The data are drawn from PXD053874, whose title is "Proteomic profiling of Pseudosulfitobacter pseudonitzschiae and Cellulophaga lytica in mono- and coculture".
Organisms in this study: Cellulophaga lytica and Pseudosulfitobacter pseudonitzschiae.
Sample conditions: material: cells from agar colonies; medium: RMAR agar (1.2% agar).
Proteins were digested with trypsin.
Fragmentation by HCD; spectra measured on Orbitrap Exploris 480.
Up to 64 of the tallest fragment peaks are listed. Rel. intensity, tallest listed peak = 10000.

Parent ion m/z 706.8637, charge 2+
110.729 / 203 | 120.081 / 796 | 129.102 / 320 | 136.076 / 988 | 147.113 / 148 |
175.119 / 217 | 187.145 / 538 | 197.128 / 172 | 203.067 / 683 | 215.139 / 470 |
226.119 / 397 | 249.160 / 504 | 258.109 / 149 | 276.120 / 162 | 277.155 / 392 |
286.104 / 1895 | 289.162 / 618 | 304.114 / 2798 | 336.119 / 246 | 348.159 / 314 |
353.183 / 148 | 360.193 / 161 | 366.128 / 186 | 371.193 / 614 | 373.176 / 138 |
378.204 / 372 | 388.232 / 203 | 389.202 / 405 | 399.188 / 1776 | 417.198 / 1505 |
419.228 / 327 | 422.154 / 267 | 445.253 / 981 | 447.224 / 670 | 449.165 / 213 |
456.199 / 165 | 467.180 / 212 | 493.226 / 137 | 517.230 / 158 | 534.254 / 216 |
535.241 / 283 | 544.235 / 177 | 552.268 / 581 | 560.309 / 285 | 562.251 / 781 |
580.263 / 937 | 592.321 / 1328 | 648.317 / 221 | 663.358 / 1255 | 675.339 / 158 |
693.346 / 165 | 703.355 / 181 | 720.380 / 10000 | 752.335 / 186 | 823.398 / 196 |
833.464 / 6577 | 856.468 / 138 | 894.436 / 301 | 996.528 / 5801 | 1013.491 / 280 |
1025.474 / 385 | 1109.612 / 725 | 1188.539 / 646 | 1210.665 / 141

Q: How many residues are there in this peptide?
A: 14 amino acid residues.

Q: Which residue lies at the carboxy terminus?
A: R, arginine.

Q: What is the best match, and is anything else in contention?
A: SDTLYIGAFGVGGR
Confidence in the match: 99%
Alternatives: none

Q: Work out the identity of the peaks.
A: F immonium 120.081, Y immonium 136.076, y1+ 175.119, TL-CO internal 187.145, TL-H2O internal 197.128, b2+ 203.067, TL internal 215.139, LY-CO internal 249.160, a3+ 276.120, LY internal 277.155, b3-H2O+ 286.104, y3+ 289.162, b3+ 304.114, TLY-H2O internal 360.193, TLY internal 378.204, y4+ 388.232, a4+ 389.202, b4-H2O+ 399.188, b4+ 417.198, y5+ 445.253, a5+ 552.268, b5-H2O+ 562.251, b5+ 580.263, y6+ 592.321, y7+ 663.358, b6-H2O+ 675.339, b6+ 693.346, y8-NH3+ 703.355, y8+ 720.380, y9+ 833.464, y10+ 996.528, y11+ 1109.612, y12+ 1210.665

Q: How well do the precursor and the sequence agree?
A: That is an error of +2.3 ppm, since the calculated m/z is 706.8621.

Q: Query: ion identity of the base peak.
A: m/z: 720.380 | Ion: y8+ | Description: the last 8 residues (GAFGVGGR), charge 1+